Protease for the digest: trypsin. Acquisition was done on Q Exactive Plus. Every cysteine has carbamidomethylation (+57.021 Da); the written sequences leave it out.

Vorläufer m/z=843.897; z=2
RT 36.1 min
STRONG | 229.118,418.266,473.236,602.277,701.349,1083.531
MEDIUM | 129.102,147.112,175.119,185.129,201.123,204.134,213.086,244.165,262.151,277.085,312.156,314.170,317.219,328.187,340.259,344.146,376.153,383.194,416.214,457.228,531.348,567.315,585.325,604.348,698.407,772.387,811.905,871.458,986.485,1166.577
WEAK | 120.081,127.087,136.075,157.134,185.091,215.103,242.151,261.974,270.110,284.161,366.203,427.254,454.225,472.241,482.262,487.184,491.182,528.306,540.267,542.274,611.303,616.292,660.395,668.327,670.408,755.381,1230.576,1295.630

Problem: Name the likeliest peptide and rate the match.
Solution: LDVEM[+15.9949]PDVAVEGPDGK
Match confidence: secure

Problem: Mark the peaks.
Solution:
129.102,y1-H2O
147.112,y1
185.091,internal PD-CO
201.123,a2
204.134,y2
213.086,internal PD
215.103,internal DV
229.118,b2
270.110,internal GPD
277.085,internal EM[+15.9949]
312.156,internal PDV
328.187,b3
344.146,internal DVE
376.153,internal VEM[+15.9949]
383.194,internal PDVA
416.214,y4
457.228,b4
473.236,y5
482.262,internal PDVAV
491.182,internal DVEM[+15.9949]
540.267,b5-CH4SO
542.274,y11++
602.277,y6
611.303,internal PDVAVE
701.349,y7
772.387,y8
811.905,precursor-CH4SO++
871.458,y9
986.485,y10
1083.531,y11
1166.577,y12-CH4SO
1230.576,y12